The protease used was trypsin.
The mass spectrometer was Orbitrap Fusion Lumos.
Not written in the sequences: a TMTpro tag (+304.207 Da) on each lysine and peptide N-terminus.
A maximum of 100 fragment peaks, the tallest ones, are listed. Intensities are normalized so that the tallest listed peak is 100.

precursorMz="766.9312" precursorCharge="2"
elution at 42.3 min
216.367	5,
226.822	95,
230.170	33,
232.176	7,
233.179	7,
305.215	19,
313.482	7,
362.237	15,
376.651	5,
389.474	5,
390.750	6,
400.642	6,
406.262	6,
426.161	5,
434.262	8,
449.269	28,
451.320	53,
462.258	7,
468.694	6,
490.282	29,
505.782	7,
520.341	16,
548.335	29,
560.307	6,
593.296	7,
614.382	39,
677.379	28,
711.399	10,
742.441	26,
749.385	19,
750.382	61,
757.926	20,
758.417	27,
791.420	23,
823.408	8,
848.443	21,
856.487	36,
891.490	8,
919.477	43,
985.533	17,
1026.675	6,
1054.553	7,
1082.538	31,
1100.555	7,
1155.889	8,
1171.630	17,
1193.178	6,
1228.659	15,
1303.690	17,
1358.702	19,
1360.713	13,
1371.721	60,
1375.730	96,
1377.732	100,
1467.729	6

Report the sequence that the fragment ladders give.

Neutral mass 1531.848 Da (precursor m/z 766.9312, 2+).

y series (read from the C-terminus; start 19.018, water plus a proton):
y1 451.320: +432.302 = K(+304.21)
y2 614.382: +163.062 = Y
y? 742.441: +128.059 = a gap consistent with Q, or A + G
y? 856.487: +114.046 = N
y? 985.533: +129.046 = E
y? 1171.630: +186.097 = a gap consistent with W, or S + V
What is left from the last y ion to MH+: 361.23 = G with the terminal +304.21

b ions: N-terminus first, starting mass one proton (1.007):
b1 362.237: +361.230 = G with the terminal +304.21
b2 449.269: +87.032 = S
b3 548.335: +99.066 = V
b4 677.379: +129.044 = E
b5 791.420: +114.041 = N
b6 848.443: +57.023 = G
b7 919.477: +71.034 = A
b8 1082.538: +163.061 = Y
From the end of the b ladder to the whole peptide (MH+, less water): 432.31 = K(+304.21)

Answer: the peptide is GSVENGAYK, with calculated mass 1531.849 Da.

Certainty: 0.99
Labelled peaks: 451.320: y1 +K, 614.382: y2 +Y, 742.441: y4 +GA, 856.487: y5 +N, 985.533: y6 +E, 1171.630: y8 +SV, 362.237: b1 +G, 449.269: b2 +S, 548.335: b3 +V, 677.379: b4 +E, 791.420: b5 +N, 848.443: b6 +G, 919.477: b7 +A, 1082.538: b8 +Y, 520.341: a3, 891.490: a7, 1054.553: a8, 757.926: prec-H2O++, 758.417: prec-NH3++, 305.215: intact tag